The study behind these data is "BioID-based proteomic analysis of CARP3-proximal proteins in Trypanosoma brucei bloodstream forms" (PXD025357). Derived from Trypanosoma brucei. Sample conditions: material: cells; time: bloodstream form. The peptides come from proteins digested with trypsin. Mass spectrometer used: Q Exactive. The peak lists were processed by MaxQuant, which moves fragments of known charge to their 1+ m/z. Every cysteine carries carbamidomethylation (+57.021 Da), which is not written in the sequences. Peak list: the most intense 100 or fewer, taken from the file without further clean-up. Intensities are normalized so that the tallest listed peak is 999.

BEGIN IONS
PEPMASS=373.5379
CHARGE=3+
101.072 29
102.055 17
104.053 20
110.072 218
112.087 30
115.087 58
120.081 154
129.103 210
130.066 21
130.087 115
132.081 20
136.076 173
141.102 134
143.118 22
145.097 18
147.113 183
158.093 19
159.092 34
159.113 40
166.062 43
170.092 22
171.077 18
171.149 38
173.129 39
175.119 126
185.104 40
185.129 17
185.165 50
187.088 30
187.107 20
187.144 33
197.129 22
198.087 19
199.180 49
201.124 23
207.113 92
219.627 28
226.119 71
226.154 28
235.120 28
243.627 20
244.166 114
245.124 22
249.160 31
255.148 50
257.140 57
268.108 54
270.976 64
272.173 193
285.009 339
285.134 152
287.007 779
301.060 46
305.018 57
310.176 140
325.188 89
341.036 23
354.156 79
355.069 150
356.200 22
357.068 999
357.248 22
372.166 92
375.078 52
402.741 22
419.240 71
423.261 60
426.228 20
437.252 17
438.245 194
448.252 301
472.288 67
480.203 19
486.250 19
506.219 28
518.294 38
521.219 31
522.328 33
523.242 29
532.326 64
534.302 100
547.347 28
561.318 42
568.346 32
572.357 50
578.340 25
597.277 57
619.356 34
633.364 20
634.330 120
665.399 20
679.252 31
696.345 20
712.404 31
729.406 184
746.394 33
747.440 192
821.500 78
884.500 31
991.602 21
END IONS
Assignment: SFHPQVLYK 0.99
PTMs: none | Molecular formula: C54H79N13O13 | Precursor error: -0.1 ppm | Protein: Uncharacterized protein (Tb07.26A24.90, Q57XA7) | Species: Trypanosoma brucei | Order not shown by the fragments: S1-F2, P4-Q5
What each peak is:
101.072: immonium Q
110.072: immonium H
120.081: immonium F
129.103: y1-H2O
130.087: y1-NH3
136.076: immonium Y
147.113: y1
207.113: a2
310.176: y2
354.156: b3-H2O
423.261: y3
522.328: y4
597.277: b5
633.364: y5-NH3
696.345: b6
747.440: y6
884.500: y7